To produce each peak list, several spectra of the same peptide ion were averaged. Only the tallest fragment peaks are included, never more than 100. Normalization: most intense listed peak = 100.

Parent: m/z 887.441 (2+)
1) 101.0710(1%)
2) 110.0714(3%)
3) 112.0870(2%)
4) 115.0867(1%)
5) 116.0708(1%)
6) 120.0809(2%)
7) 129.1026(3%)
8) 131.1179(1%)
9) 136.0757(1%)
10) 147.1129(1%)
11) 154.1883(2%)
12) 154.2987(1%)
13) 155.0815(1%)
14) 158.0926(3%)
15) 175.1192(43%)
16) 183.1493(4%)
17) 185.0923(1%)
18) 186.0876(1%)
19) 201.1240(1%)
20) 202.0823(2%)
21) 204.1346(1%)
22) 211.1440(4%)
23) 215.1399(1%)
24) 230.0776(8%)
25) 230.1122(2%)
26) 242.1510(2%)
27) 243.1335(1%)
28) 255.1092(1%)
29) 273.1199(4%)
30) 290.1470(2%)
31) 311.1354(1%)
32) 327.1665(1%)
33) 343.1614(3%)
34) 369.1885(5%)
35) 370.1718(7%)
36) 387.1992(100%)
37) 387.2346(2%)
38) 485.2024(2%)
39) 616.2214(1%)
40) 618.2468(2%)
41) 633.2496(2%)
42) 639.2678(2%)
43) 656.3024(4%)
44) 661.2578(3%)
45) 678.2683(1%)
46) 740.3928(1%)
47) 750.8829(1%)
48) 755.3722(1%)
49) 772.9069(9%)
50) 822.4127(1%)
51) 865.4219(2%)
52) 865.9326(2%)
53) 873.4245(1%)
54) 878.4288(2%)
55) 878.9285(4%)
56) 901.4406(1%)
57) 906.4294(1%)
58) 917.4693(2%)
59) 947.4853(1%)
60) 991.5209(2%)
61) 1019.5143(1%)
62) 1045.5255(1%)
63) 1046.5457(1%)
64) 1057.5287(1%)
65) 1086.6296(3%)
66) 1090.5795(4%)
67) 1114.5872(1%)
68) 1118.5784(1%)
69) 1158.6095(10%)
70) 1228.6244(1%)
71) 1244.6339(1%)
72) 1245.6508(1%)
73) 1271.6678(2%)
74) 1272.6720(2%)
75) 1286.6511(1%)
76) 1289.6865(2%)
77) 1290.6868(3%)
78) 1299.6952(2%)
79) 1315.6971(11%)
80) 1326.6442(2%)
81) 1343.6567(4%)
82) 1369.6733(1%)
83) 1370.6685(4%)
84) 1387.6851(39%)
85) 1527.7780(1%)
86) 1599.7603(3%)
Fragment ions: [(101.0710, "immonium Q"), (112.0870, "immonium R-17"), (155.0815, "int(PG)"), (158.0926, "y1-17"), (175.1192, "y1"), (186.0876, "int(QG)"), (215.1399, "int(TL)"), (230.1122, "int(GAT)"), (242.1510, "int(LQ)"), (273.1199, "y2-17"), (290.1470, "y2"), (369.1885, "y3-18"), (370.1718, "y3-17"), (387.1992, "y3"), (485.2024, "y4-17"), (639.2678, "y6-17"), (656.3024, "y6"), (755.3722, "y7"), (878.4288, "precursor-18(2+)"), (878.9285, "precursor-17(2+)"), (906.4294, "b9"), (991.5209, "a10"), (1019.5143, "b10"), (1090.5795, "a11"), (1118.5784, "b11"), (1272.6720, "b13"), (1369.6733, "b14-18"), (1370.6685, "b14-17"), (1387.6851, "b14"), (1599.7603, "b16")]
Peptide: NDLQGATLAIVPGDPDR with a sodium ion in place of a proton (+21.982 Da) (unlocalised)
P(correct): 0.90
Protein's organism: Escherichia coli

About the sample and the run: The biological source of the sample is Escherichia coli. Fragmentation technique: HCD.